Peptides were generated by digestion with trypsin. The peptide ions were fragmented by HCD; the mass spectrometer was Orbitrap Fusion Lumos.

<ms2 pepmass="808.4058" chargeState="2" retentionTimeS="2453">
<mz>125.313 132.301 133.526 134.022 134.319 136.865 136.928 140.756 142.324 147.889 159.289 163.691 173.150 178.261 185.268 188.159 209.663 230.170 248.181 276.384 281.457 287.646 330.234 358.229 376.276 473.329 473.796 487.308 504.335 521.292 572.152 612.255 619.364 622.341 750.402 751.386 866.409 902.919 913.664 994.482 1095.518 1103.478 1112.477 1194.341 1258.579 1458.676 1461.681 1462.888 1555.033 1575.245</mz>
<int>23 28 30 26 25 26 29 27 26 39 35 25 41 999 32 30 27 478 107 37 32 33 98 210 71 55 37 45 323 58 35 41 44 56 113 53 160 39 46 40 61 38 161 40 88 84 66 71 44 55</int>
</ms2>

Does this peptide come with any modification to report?
Yes, it is modified: a TMT 6/10/11-plex tag on the N-terminus and a TMT 6/10/11-plex tag on K9.

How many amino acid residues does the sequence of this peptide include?
A total of 9 residues.

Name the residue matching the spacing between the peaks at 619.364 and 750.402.
Here the gap is 131.038, a match for methionine (M) with its residue mass of 131.040.

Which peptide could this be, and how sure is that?
[TMT6plex]-QYTEDMDQK[TMT6plex] - 99%

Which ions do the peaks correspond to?
y1+ 376.276
y2+ 504.335
y3+ 619.364
y4+ 750.402
y7+ 1095.518
y8+ 1258.579
b1+ 358.229
b2+ 521.292
b3+ 622.341
b4+ 751.386
b5+ 866.409
b7+ 1112.477
y2-NH3+ 487.308
a1+ 330.234
whole tag 230.170

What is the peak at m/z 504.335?
For m/z 504.335, the assignment is y2+: the last 2 residues (QK), charge 1+.

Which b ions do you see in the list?
b1, b2, b3, b4, b5 and b7.